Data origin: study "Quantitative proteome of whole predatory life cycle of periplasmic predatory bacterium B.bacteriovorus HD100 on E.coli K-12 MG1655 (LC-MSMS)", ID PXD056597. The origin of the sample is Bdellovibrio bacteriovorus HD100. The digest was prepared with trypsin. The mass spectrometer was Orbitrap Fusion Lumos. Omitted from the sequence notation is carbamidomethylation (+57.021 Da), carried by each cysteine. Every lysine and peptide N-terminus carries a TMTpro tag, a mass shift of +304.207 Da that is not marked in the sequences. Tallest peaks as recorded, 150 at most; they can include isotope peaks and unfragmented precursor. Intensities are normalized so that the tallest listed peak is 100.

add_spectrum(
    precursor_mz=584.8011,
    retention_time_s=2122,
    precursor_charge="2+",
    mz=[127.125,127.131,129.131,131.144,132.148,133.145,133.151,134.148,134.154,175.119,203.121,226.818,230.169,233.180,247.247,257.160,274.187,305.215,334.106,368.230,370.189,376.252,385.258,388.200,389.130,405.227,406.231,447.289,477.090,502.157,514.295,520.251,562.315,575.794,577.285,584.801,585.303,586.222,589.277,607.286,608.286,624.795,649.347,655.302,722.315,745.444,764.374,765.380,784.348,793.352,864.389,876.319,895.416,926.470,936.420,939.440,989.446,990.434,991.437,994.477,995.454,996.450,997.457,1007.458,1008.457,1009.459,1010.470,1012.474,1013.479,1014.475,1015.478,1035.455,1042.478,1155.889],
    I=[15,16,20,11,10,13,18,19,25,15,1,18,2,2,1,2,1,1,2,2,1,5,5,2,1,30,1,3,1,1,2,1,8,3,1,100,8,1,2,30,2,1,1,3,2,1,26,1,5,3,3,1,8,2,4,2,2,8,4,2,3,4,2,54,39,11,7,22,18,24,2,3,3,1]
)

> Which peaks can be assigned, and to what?
mz,ion
127.125,reporter ion
127.131,reporter ion
129.131,reporter ion
131.144,reporter ion
132.148,reporter ion
133.145,reporter ion
133.151,reporter ion
134.148,reporter ion
134.154,reporter ion
175.119,y1
257.160,y2-NH3
274.187,y2
305.215,cleaved tag
334.106,int SDM
376.252,b1
388.200,y3-NH3
389.130,int ADSD
405.227,y3
406.231,y3 isotope
447.289,b2
520.251,y4
562.315,b3
575.794,prec-H2O++
584.801,prec++
585.303,prec++ isotope
589.277,y5-H2O
607.286,y5
608.286,y5 isotope
649.347,b4
722.315,y6
764.374,b5
765.380,b5 isotope
793.352,y7
895.416,b6
994.477,b7

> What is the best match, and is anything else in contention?
AADSDMVR
Match confidence: 0.99
Could also be: none